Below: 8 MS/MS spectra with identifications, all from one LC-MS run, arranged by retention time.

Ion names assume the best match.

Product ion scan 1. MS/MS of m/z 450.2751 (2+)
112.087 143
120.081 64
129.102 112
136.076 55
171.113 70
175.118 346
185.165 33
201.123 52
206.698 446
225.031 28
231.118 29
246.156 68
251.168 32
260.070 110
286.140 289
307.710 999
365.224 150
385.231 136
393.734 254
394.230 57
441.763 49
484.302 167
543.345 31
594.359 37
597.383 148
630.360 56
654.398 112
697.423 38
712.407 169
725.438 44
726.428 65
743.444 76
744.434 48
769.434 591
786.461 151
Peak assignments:
y5 2+: 307.710
y7-NH3: 769.434
y1: 175.118
b3: 286.140
y7 2+: 393.734
y6-NH3: 712.407
y4-NH3: 484.302
y7: 786.461
y6 2+: 365.224
y5-NH3: 597.383
imm(R-NH3): 112.087
y3-NH3: 385.231
b6: 654.398
b2: 171.113
y2: 246.156
prec-NH3 2+: 441.763
b7: 725.438
y4 2+: 251.168
Matches:
1) IGDLVRAR (confident, 98%)
Molecular formula: C38H70N14O11 | Monoisotopic mass: 898.5348 Da | Error: +0.9 ppm | Matched intensity: 75%

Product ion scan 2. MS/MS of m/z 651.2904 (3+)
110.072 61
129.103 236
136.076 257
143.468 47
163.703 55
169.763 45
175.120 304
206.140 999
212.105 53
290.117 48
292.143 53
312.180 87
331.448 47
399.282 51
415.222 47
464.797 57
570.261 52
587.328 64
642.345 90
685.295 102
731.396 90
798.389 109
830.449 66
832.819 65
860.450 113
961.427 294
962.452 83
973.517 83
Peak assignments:
y1: 175.120
imm(Y): 136.076
y6: 798.389
y5: 685.295
y2: 312.180
imm(H): 110.072
b2: 212.105
y4: 570.261
Matches:
1) NPSTPM[+15.9949]M[+15.9949]TVYLDEEHR (probable, 90%)
Molecular formula: C81H126N22O30S2 | Monoisotopic mass: 1950.8452 Da | Error: +2.2 ppm | Matched intensity: 28%

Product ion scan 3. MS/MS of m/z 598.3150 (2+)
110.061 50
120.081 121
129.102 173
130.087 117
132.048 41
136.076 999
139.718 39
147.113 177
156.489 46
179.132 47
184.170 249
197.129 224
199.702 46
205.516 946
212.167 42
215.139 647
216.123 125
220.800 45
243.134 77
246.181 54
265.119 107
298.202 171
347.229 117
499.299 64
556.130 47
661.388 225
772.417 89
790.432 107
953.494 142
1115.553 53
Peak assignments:
imm(Y): 136.076
a2: 215.139
y6: 661.388
y1: 147.113
y1-H2O: 129.102
y8: 953.494
y1-NH3: 130.087
y3: 347.229
y7: 790.432
y7-H2O: 772.417
b2: 243.134
y2: 246.181
Matches:
1) ELYENTVTVK (confident, 99%)
Molecular formula: C53H86N12O19 | Monoisotopic mass: 1194.6132 Da | Error: +1.9 ppm | Matched intensity: 54%

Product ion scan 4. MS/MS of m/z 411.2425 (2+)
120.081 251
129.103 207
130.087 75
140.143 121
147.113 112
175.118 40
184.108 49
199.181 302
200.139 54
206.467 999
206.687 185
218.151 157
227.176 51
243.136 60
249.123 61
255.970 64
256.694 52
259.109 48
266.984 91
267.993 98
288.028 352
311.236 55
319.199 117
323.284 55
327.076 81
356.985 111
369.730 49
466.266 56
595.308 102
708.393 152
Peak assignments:
a2: 199.181
imm(F): 120.081
y1-H2O: 129.103
y2: 218.151
y6: 708.393
y3: 319.199
y1: 147.113
y5: 595.308
y1-NH3: 130.087
y4: 466.266
y2-H2O: 200.139
b2: 227.176
Matches:
1) ILEFTAK (confident, 99%)
Molecular formula: C39H64N8O11 | Monoisotopic mass: 820.4695 Da | Error: +1.2 ppm | Matched intensity: 39%

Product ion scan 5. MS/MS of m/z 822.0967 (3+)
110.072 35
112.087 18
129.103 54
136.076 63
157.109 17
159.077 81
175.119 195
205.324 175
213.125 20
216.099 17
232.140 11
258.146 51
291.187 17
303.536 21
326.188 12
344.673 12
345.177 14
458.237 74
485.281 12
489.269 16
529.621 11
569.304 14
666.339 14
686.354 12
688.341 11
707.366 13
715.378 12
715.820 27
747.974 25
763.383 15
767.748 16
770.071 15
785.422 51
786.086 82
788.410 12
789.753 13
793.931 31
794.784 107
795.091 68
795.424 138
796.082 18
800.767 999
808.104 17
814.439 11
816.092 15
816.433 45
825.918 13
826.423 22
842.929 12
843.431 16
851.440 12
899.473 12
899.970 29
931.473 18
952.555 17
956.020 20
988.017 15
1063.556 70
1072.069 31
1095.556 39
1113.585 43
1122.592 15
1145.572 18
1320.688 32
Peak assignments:
prec-CH4SO 3+: 800.767
y1: 175.119
b2: 159.077
imm(Y): 136.076
b3: 258.146
prec-NH3 3+: 816.433
y18-NH3 2+: 1095.556
imm(H): 110.072
y13-CH4SO 2+: 793.931
y13 2+ isotope: 826.423
b20 2+: 1145.572
imm(R-NH3): 112.087
y15-NH3 2+: 931.473
y1-H2O: 157.109
y4 2+: 291.187
prec-H2O 3+: 816.092
y16-NH3 2+: 988.017
b4: 345.177
b12-NH3 2+: 666.339
b6-NH3: 569.304
y13 2+: 825.918
y8 2+: 485.281
y20 3+: 788.410
y5-NH3 2+: 326.188
b8: 814.439
y11-H2O 2+: 688.341
Matches:
1) TGVSQLLDRTNYM[+15.9949]STLSHLRR (probable, 90%)
Molecular formula: C103H174N34O34S | Monoisotopic mass: 2463.2652 Da | Error: +1.2 ppm | Matched intensity: 57%

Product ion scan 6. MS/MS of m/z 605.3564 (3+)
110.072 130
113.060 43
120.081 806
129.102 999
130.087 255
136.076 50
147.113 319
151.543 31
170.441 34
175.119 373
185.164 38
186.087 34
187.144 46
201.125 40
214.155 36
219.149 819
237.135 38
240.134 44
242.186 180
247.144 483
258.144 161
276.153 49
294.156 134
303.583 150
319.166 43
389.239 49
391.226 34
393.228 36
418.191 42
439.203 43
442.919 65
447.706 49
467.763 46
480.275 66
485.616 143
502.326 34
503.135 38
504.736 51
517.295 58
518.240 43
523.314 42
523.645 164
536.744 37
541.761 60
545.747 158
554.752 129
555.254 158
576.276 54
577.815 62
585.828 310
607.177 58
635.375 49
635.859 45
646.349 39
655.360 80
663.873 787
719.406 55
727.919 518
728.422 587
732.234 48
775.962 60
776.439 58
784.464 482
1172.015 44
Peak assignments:
a2: 219.149
imm(F): 120.081
y12 2+: 663.873
y13 2+ isotope: 728.422
y13 2+: 727.919
b2: 247.144
y14 2+: 784.464
y1: 175.119
y10 2+: 585.828
int LK: 242.186
y13 3+: 485.616
int GVH: 294.156
imm(H): 110.072
y12-NH3 2+: 655.360
y9 2+: 517.295
y13-NH3 2+: 719.406
y8 2+: 467.763
y14 3+: 523.314
int VH: 237.135
int AN: 186.087
Matches:
1) FVLKGVHVSFANALRR (probable, 90%)
Molecular formula: C84H136N26O19 | Monoisotopic mass: 1813.0475 Da | Error: -0.1 ppm | Matched intensity: 60%

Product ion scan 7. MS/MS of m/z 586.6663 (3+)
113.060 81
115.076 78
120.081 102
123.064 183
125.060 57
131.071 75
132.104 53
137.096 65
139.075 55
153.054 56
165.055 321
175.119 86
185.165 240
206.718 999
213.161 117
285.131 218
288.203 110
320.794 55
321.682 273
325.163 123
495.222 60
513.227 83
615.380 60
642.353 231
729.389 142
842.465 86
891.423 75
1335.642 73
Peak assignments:
y5 2+: 321.682
a2: 185.165
y5: 642.353
y6: 729.389
b2: 213.161
y2: 288.203
imm(F): 120.081
y1: 175.119
y7: 842.465
Matches:
1) VIGSIEFGILSPQEIR (probable, 90%)
Molecular formula: C80H132N20O24 | Monoisotopic mass: 1756.9723 Da | Error: +2.7 ppm | Matched intensity: 33%

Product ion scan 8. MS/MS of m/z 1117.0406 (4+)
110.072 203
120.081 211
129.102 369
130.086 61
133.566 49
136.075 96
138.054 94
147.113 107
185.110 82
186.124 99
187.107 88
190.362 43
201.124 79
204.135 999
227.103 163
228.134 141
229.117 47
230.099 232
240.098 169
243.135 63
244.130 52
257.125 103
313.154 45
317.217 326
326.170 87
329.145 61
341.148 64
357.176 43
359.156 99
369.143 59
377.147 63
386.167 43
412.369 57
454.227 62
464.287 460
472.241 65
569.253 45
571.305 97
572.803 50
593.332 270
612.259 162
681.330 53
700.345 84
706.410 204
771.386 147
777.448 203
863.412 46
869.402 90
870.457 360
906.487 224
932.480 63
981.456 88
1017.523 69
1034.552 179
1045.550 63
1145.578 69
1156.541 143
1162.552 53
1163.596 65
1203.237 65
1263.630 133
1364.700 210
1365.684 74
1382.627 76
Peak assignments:
y2: 204.135
y4: 464.287
y1-H2O: 129.102
b8: 870.457
y3: 317.217
y5: 593.332
y8: 906.487
imm(F): 120.081
y12: 1364.700
y6: 706.410
y7: 777.448
y9: 1034.552
b2-NH3: 227.103
b7: 771.386
b11: 1156.541
int VQ: 228.134
y1: 147.113
int QQ: 257.125
y2-H2O: 186.124
b3: 359.156
b5: 571.305
b16 2+: 869.402
y2-NH3: 187.107
int PEV: 326.170
b6: 700.345
int DI-CO: 201.124
b13: 1382.627
y9-NH3: 1017.523
y10-NH3: 1145.578
b4: 472.241
b3-H2O: 341.148
int FDN: 377.147
int LE: 243.135
b4-H2O: 454.227
y1-NH3: 130.086
int QEA: 329.145
b2: 244.130
y10-H2O 2+: 572.803
int DI: 229.117
int EVQ: 357.176
int QQE: 386.167
Matches:
1) DKDIVEAVGNDPEVQQIMFDNLEDASDITTQQEALEFIGK (confident, 99%)
Molecular formula: C192H302N48O72S | Monoisotopic mass: 4464.1166 Da | Error: +3.7 ppm | Matched intensity: 76%

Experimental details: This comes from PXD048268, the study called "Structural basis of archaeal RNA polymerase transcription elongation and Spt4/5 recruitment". Organism of origin: Pyrococcus furiosus. His-tag pulldown on MagneHis beads from lysed cells, acetone precipitation, SDS-PAGE with 23 gel slices, in-gel trypsin digestion, C18 nanoLC, Q Exactive HF DDA Top30; Mascot-merged results per lane. Recorded for this sample: material: His-tag affinity eluate from cell lysate; genotype: His-tagged rpoD (RNA polymerase subunit D); treatment: pulldown bait: His-tagged RNA polymerase; time: 12 hours growth; medium: half-strength SME with yeast extract, peptone, pyruvate; setting: 95 °C, anaerobic. Digestion: trypsin. Source instrument: Q Exactive HF.